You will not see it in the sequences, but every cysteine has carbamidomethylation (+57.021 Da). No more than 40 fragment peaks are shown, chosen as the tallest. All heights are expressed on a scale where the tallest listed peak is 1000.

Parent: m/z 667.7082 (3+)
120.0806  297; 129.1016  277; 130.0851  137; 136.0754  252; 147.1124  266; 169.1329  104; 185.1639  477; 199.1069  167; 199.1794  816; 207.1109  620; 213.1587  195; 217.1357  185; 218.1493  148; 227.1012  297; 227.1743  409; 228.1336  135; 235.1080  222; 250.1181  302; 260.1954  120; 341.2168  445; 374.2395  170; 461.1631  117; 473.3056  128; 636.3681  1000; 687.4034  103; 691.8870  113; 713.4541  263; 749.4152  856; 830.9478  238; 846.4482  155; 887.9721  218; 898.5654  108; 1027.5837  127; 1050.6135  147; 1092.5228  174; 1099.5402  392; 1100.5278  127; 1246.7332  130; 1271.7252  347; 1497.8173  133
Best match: ILNYPEPFEGKPTIAALK
P(correct): 0.90
Molecular formula: C95H149N21O26 | Precursor error: +2.2 ppm | Cleavages seen: 8 of 17 | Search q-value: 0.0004 | Measured neutral mass: 2000.103 Da | Residues the ladder does not order: P5-E6, P7-E9, G10-K11, P12-A16
Ion assignments: immonium F (120.0806), y1-H2O (129.1016), y1-NH3 (130.0851), immonium Y (136.0754), y1 (147.1124), internal PT (199.1069), a2 (199.1794), internal PE (227.1012), b2 (227.1743), internal LN (228.1336), y2 (260.1954), b3 (341.2168), y12++ (636.3681), y13-H2O++ (691.8870), y7 (713.4541), y14++ (749.4152), y15++ (830.9478), y16++ (887.9721), y9 (898.5654), y12 (1271.7252), y14 (1497.8173)

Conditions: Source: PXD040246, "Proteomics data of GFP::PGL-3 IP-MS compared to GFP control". Material from Caenorhabditis elegans was analysed. The sample: material: embryos; treatment: heat stress (26 °C); extract: GFP-Trap immunoprecipitation. Protein cleavage by trypsin. Recorded with HCD fragmentation (instrument: Orbitrap Exploris 480).